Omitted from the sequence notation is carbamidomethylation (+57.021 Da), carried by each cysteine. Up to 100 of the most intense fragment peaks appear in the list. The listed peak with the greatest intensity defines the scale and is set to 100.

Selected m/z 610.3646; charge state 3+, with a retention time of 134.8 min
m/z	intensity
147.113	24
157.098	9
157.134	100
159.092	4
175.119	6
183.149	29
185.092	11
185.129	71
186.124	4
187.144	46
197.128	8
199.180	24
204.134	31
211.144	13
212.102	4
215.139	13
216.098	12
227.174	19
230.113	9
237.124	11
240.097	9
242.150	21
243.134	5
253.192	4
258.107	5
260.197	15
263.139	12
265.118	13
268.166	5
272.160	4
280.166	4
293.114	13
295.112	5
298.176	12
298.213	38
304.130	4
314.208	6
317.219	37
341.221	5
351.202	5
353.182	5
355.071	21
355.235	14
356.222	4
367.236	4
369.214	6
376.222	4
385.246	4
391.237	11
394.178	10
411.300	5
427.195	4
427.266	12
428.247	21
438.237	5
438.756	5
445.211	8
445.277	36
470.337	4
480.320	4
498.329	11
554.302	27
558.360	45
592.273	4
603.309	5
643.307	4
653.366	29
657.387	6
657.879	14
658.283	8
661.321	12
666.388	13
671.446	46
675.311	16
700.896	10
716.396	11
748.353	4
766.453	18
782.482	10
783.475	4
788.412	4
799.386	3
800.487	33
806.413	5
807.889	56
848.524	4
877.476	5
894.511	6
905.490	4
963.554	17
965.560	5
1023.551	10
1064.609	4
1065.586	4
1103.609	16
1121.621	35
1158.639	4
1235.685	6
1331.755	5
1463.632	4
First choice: AILLSPLGTYEIIQLGK
Estimated confidence: secure, 99%
Molecular formula: C86H145N19O24
Theoretical neutral mass: 1828.0710 Da
Error: +0.5 ppm
Bonds covered: 14 of 16
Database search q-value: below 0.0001
Species: Bdellovibrio bacteriovorus
Observed mass: 1828.072 Da
Stretches of unproven order: A1-I2, P6-L7
Peak identities:
147.113 → y1
204.134 → y2
317.219 → y3
445.277 → y4
558.360 → y5
671.446 → y6
800.487 → y7
963.554 → y8
1064.609 → y9
1121.621 → y10
1331.755 → y12
666.388 → y12²⁺
185.129 → b2
298.213 → b3
411.300 → b4
498.329 → b5
1158.639 → b11
186.124 → y2-H2O
427.266 → y4-H2O
428.247 → y4-NH3
782.482 → y7-H2O
1103.609 → y10-H2O
657.387 → y12-H2O²⁺
657.879 → y12-NH3²⁺
700.896 → y13-H2O²⁺
480.320 → b5-H2O
848.524 → b9-H2O
157.134 → a2
470.337 → a5
157.098 → internal-SP-CO
183.149 → internal-PL-CO
185.092 → internal-SP
199.180 → internal-IL-CO
211.144 → internal-PL
215.139 → internal-EI-CO
227.174 → internal-IL
237.124 → internal-TY-CO
242.150 → internal-IQ
243.134 → internal-EI
265.118 → internal-TY
268.166 → internal-PLG
272.160 → internal-LGT
280.166 → internal-LSP-H2O
293.114 → internal-YE
298.176 → internal-LSP
314.208 → internal-LLS
355.235 → internal-IIQ
369.214 → internal-PLGT
661.321 → internal-PLGTYE

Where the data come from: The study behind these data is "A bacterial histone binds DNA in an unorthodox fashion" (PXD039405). Experimental condition: organism: Bdellovibrio bacteriovorus; material: cells; extract: whole cell extract; method: Q Exactive, HCD, 120 min gradient. The protein sample was treated with trypsin for digestion. Fragmentation by HCD.